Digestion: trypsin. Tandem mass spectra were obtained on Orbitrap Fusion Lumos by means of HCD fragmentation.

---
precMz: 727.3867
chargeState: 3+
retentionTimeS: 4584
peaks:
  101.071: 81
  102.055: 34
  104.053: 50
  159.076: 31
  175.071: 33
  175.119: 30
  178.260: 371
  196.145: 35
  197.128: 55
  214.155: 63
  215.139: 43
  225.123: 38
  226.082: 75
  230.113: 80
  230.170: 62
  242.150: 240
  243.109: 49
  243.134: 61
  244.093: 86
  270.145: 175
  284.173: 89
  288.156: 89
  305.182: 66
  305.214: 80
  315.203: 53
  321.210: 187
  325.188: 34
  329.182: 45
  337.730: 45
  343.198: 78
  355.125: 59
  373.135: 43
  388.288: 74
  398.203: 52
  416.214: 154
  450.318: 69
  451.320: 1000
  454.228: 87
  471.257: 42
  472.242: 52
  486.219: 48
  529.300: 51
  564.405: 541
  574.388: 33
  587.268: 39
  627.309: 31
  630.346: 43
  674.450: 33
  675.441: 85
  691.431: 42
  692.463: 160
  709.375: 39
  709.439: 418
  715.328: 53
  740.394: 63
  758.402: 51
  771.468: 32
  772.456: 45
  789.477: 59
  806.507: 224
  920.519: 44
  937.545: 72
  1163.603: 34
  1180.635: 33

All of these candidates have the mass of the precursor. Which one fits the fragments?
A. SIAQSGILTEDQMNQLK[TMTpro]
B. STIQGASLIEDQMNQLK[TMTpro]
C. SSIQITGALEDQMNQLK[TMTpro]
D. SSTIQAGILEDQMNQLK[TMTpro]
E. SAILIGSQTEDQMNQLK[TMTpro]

Select C (SSIQITGALEDQMNQLK[TMTpro]). Matched b and y ion counts: 6 for A, 7 for B, 12 for C, 8 for D and 7 for E.

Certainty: 90%
Labelled peaks: 101.071 -> imm Q | 102.055 -> imm E | 104.053 -> imm M | 159.076 -> TG internal | 175.071 -> b2 | 197.128 -> IT-H2O internal | 214.155 -> IQ-CO internal | 215.139 -> IT internal | 225.123 -> LE-H2O internal | 230.113 -> TGA internal | 242.150 -> IQ internal | 243.109 -> NQ internal | 243.134 -> LE internal | 244.093 -> DQ internal | 270.145 -> b3-H2O | 288.156 -> b3 | 305.214 -> tag ion | 325.188 -> QIT-H2O internal | 329.182 -> SIQ internal | 343.198 -> QIT internal | 355.125 -> EDQ-H2O internal | 373.135 -> EDQ internal | 398.203 -> b4-H2O | 416.214 -> b4 | 451.320 -> y1 | 486.219 -> LEDQ internal | 529.300 -> b5 | 564.405 -> y2 | 630.346 -> b6 | 674.450 -> y3-H2O | 675.441 -> y3-NH3 | 692.463 -> y3 | 740.394 -> b8-H2O | 758.402 -> b8 | 789.477 -> y4-NH3 | 806.507 -> y4 | 920.519 -> y5-NH3 | 937.545 -> y5 | 1163.603 -> y7-NH3 | 1180.635 -> y7